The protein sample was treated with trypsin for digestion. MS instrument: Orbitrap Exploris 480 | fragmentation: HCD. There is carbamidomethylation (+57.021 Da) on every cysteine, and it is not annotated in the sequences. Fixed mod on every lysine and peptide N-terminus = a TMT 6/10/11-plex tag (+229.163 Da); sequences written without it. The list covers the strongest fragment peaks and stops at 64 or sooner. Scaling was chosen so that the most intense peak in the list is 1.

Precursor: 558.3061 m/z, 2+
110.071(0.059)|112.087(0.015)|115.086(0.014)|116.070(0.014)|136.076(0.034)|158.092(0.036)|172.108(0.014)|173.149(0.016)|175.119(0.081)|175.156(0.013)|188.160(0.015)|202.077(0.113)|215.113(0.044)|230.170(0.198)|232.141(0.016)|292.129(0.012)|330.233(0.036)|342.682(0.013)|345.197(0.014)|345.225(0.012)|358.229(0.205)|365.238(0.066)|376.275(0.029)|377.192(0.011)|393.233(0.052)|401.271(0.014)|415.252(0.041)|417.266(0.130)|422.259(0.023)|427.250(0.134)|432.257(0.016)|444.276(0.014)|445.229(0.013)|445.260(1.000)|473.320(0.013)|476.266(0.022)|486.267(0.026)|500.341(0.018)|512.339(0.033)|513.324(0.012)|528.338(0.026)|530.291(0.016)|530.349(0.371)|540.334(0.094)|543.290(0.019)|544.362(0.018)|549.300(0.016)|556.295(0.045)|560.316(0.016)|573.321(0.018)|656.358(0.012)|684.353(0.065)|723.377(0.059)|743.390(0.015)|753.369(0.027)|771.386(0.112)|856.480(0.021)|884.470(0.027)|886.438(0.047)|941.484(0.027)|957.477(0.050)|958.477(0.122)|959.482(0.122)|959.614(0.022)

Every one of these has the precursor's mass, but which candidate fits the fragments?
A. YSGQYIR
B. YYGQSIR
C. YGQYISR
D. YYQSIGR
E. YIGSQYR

Selected: D, YYQSIGR.

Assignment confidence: near certain, 99%
Fragment annotation:
| m/z | ion |
|---|---|
| 112.087 | imm(R-17) |
| 136.076 | imm(Y) |
| 158.092 | y1-17 |
| 175.119 | y1 |
| 215.113 | y2-17 |
| 230.170 | intact tag |
| 232.141 | y2 |
| 345.225 | y3 |
| 365.238 | a1 |
| 393.233 | b1 |
| 432.257 | y4 |
| 543.290 | y5-17 |
| 549.300 | prec-18^2+ |
| 556.295 | b2 |
| 560.316 | y5 |
| 656.358 | a3 |
| 684.353 | b3 |
| 723.377 | y6 |
| 743.390 | a4 |
| 753.369 | b4-18 |
| 771.386 | b4 |
| 856.480 | a5 |
| 884.470 | b5 |
| 941.484 | b6 |